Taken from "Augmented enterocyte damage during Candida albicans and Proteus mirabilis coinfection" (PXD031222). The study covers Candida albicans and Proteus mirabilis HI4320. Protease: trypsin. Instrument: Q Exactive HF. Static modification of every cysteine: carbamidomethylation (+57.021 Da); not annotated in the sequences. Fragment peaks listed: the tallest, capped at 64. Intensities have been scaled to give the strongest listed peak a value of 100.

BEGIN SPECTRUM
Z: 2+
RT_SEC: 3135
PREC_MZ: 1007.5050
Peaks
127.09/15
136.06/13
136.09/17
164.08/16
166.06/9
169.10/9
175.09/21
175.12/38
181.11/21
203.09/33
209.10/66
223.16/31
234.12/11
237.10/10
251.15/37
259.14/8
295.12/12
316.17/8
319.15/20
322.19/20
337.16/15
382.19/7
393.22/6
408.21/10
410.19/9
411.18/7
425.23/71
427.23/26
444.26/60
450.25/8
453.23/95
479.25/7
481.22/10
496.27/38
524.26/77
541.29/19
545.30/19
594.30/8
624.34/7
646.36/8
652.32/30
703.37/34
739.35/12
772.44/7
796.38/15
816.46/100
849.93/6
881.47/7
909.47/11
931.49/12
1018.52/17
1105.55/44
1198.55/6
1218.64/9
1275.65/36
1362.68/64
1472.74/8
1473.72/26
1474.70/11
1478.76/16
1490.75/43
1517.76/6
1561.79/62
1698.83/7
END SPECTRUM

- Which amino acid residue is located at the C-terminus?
  R (arginine).

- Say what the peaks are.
  y1+ at 175.12; y4+ at 444.26; y5+ at 545.30; y6+ at 646.36; y7+ at 703.37; y8+ at 816.46; y9+ at 931.49; y10+ at 1018.52; y11+ at 1105.55; y12+ at 1218.64; y13+ at 1275.65; y14+ at 1362.68; y15+ at 1490.75; y16+ at 1561.79; y17+ at 1698.83; y17++ at 849.93; b2+ at 203.09; b3+ at 316.17; b4+ at 453.23; b5+ at 524.26; b6+ at 652.32; b7+ at 739.35; b8+ at 796.38; b9+ at 909.47; b12+ at 1198.55; y2-NH3+ at 259.14; y4-NH3+ at 427.23; y15-H2O+ at 1472.74; y15-NH3+ at 1473.72; a2+ at 175.09; a4+ at 425.23; a5+ at 496.27; a9+ at 881.47; internal-PA at 169.10; internal-HA-CO at 181.11; internal-HA at 209.10; internal-LH-CO at 223.16; internal-LH at 251.15; internal-LHA at 322.19; internal-HAQ at 337.16; internal-MLH at 382.19; internal-LHAQ at 450.25

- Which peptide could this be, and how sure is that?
  AMLHAQSGISSDIGTTPATR
Probability correct: 0.99

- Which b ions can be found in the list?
  b2, b3, b4, b5, b6, b7, b8, b9 and b12.

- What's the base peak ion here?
  What appears at m/z 816.46 is y8+, namely the last 8 residues (IGTTPATR), charge 1+.

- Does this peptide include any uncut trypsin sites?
  The peptide contains none.

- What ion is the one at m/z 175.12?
  What appears at m/z 175.12 is y1+, namely the last residue (R), charge 1+.